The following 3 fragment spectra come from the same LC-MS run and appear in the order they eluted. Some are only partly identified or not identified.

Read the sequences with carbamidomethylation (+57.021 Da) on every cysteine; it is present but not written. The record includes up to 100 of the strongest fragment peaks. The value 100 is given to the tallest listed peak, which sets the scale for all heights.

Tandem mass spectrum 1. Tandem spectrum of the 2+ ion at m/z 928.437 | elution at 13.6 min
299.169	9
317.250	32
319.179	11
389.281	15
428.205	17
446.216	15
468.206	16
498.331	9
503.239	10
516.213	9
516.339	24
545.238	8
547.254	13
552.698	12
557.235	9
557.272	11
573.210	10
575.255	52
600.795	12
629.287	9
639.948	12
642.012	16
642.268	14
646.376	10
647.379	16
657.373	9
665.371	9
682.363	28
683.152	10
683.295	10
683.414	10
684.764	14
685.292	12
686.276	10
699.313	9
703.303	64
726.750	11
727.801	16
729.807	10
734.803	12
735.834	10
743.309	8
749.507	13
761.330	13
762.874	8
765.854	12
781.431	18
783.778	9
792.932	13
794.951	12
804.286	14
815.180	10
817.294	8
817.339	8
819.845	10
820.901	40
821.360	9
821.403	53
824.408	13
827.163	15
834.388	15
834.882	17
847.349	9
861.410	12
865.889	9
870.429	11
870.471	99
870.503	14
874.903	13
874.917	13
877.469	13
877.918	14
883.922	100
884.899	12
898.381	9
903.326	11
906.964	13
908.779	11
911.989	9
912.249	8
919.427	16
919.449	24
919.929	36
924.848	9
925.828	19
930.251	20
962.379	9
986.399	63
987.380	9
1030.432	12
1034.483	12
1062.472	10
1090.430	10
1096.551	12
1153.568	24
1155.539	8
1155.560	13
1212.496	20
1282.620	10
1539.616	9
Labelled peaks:
  557.235 b5-H2O
  685.292 b6-H2O
  686.276 b6-NH3
  703.303 b6
  743.309 b7-NH3
  820.901 y16++
  821.403 y16++ iso1
  834.388 b16++
  834.882 b16++ iso1
  870.471 y9
  874.903 b17-H2O++
  883.922 b17++
  884.899 y17++
  919.427 prec-H2O++
  919.929 prec-NH3++
  986.399 b9
  1096.551 y11
  1153.568 y12
  1539.616 b15
Candidate sequences:
  SQTEEQGPEPQEGAAKVA 80%

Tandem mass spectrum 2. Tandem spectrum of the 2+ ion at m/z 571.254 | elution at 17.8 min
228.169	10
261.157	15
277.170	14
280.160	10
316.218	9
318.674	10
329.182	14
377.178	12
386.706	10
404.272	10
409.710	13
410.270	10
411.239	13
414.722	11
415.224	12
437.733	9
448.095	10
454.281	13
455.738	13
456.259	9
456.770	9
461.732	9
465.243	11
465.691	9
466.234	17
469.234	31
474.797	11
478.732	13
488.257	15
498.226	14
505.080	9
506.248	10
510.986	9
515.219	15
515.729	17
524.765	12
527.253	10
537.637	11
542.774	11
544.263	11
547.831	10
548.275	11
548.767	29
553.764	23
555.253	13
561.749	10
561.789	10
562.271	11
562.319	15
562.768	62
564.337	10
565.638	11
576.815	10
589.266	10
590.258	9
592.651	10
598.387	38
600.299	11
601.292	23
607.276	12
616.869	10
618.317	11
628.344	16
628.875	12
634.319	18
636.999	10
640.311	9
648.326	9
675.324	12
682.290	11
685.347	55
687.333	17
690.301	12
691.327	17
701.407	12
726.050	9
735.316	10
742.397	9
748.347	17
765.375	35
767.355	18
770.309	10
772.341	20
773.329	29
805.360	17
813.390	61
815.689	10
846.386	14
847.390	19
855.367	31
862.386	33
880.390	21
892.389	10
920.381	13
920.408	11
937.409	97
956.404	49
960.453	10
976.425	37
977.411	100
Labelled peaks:
  562.271 prec-H2O++
  634.319 b6
  691.327 b7
  748.347 b8
  765.375 y8
  805.360 b9
  862.386 b10
  880.390 y9
  920.381 y10-NH3
  937.409 y10
  976.425 b11
Candidate sequences:
  GFGDSR[Methyl]GGGGNF 85%

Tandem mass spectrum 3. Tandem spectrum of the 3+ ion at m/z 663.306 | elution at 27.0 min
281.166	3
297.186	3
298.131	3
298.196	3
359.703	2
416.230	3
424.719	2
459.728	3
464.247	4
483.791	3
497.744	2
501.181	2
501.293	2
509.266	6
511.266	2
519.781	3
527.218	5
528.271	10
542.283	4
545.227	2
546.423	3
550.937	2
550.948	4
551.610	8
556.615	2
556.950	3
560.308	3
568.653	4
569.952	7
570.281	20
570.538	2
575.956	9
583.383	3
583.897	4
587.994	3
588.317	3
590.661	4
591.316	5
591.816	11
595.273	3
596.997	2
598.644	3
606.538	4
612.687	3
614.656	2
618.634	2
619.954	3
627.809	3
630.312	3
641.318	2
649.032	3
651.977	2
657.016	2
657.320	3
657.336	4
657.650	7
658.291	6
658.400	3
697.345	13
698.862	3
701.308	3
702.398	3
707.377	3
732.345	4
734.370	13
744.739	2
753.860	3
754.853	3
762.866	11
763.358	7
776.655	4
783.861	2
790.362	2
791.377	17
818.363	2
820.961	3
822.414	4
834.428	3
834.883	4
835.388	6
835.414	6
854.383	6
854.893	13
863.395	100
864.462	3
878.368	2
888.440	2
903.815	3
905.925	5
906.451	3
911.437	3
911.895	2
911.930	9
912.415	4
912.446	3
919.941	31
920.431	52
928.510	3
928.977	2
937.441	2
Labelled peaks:
  416.230 b8++
  464.247 b10-H2O++
  570.281 b6-NH3
  591.316 b12++
  595.273 y6
  627.809 y13++
  657.320 prec-H2O+++
  657.650 prec-NH3+++
  697.345 b14++
  701.308 y14++
  734.370 b7
  753.860 b15-H2O++
  762.866 b15++
  763.358 b15++ iso1
  791.377 b16++
  834.883 b17++
  835.388 b17++ iso1
  854.383 b18-H2O++
  854.893 b18-NH3++
  863.395 b18++
  888.440 b9
  906.451 y9
  911.437 b19-NH3++
  919.941 b19++
  920.431 b19++ iso1
Candidate sequences:
  QRTGGSFPGGHVPDMGSGLM 99%

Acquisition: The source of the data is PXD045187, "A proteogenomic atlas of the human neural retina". organism=Homo sapiens. For digestion, chymotrypsin was used. Spectra from timsTOF Pro 2.